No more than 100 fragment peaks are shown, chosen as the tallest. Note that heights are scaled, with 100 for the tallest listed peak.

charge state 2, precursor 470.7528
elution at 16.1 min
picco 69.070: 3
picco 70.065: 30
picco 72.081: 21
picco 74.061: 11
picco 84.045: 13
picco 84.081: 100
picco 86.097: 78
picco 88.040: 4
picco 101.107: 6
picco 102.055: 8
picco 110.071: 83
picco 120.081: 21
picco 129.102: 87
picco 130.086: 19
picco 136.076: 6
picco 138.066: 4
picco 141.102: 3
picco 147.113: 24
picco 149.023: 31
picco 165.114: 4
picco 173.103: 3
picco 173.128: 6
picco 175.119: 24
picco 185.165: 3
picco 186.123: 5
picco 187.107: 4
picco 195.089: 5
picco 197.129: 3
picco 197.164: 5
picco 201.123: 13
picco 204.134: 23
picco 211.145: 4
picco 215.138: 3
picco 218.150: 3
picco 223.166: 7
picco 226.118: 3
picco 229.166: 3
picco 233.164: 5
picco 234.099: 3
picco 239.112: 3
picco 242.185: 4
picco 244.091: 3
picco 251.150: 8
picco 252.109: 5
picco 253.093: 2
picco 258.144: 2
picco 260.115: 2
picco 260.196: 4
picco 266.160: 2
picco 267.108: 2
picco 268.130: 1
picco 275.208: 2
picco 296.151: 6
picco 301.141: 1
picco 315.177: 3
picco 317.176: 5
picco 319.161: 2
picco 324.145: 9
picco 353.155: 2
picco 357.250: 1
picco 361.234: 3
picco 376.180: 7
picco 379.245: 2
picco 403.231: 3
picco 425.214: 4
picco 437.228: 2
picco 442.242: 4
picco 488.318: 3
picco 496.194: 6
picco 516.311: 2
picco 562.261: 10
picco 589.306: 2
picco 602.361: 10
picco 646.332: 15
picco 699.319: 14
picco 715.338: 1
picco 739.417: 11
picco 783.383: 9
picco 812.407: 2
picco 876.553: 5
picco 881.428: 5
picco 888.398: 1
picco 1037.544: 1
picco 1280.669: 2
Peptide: KLHWGDGK
Reliability: 0.99
Next best: -
Elemental formula: C43H65N13O11 | Calculated monoisotopic mass: 939.4926 Da | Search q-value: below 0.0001 | Protein match: Cytochrome c oxidase subunit 6A1, mitochondrial (G4VFB1) | Residues: 78-85 | Organism: Schistosoma mansoni | Measured neutral mass: 939.491 Da
Explained peaks: {"84.081": "imm. K-NH3", "129.102": "y1-H2O", "110.071": "imm. H", "86.097": "imm. L/I", "147.113": "y1", "204.134": "y2", "130.086": "y1-NH3", "699.319": "y6", "562.261": "y5", "376.180": "y4", "496.194": "int HWGD", "101.107": "a1", "186.123": "y2-H2O", "88.040": "imm. D", "242.185": "b2", "187.107": "y2-NH3", "361.234": "b3-H2O", "379.245": "b3", "812.407": "y7", "319.161": "y3", "437.228": "int LHW"}

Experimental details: Origin (species): Schistosoma mansoni. Protease: trypsin.